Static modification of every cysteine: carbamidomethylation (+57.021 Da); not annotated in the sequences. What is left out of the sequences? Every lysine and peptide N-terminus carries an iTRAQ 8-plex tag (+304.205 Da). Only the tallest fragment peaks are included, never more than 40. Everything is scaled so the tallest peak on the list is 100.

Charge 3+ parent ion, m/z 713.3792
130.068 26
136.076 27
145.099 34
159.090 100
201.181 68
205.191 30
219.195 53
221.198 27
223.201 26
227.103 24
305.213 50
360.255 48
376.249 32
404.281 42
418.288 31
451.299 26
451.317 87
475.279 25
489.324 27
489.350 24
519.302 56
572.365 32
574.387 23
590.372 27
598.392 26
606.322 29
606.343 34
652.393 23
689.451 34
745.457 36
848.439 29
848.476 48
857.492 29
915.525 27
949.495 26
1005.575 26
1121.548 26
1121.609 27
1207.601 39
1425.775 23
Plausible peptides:
1. VDSLETEEWFFK | secure
PTMs: only the fixed ones
Monoisotopic mass: 2137.1193 Da
Precursor error: -1.6 ppm
Explained intensity: 36%
Cleavages seen: 8 of 11
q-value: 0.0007
Protein: Tyrosine-protein kinase (HCK, A0ABI7ZNP7)
Residues: 134-145
Order not shown by the fragments: L4-E5, T6-E8
Assigned peaks:
451.317  y1
598.392  y2
745.457  y3
404.281  b1
519.302  b2
606.343  b3
848.476  b5
1207.601  b8
159.090  immonium W
305.213  tag ion

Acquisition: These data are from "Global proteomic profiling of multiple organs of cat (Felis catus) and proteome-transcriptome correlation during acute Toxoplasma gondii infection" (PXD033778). Species sampled: Felis catus. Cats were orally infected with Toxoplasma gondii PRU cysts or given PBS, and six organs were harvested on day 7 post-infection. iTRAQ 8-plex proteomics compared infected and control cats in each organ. Experimental condition: time: 7 days post-infection. The proteins were cleaved with trypsin. Tandem mass spectra were obtained on TripleTOF 5600.